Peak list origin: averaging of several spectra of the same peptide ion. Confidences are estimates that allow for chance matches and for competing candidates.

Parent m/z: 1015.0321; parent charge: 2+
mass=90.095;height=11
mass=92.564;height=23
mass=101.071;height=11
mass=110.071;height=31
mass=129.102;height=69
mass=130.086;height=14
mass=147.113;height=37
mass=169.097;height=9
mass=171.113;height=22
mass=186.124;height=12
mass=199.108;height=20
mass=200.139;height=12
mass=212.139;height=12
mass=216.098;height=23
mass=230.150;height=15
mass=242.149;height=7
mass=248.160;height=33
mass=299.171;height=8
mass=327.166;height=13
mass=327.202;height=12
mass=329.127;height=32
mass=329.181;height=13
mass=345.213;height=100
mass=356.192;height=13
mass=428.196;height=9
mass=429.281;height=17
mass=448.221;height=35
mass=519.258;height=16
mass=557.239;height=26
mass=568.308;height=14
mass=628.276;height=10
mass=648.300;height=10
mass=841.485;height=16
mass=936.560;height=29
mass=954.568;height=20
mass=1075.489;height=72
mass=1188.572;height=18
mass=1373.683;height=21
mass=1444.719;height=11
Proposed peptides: {"KTNLQAGKLPAC[Carbamidomethyl]VEACPTK": "99%"}
PTMs: carbamidomethylation on C12 | Matched intensity: 88% | Residues the ladder does not order: K1-T2, N3-Q5, G7-K8, P10-V13
Annotation: {"147.113": "y1", "248.160": "y2", "345.213": "y3", "448.221": "y4", "519.258": "y5", "648.300": "y6", "1075.489": "y10", "1188.572": "y11", "1373.683": "y13", "1444.719": "y14", "230.150": "b2", "841.485": "b8", "954.568": "b9", "129.102": "y1-H2O", "130.086": "y1-NH3", "327.202": "y3-H2O", "212.139": "b2-H2O", "327.166": "b3-NH3", "568.308": "b5-NH3", "936.560": "b9-H2O", "169.097": "int PA", "171.113": "int PT-CO", "186.124": "int GK", "199.108": "int PT", "216.098": "int TN", "242.149": "int LQ", "329.127": "int PAC[Carbamidomethyl]", "329.181": "int TNL", "356.192": "int NLQ", "428.196": "int PAC[Carbamidomethyl]V", "557.239": "int PAC[Carbamidomethyl]VE", "628.276": "int PAC[Carbamidomethyl]VEA", "101.071": "Imm-Q"}

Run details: Organism of origin: Escherichia coli. Fragmented using HCD.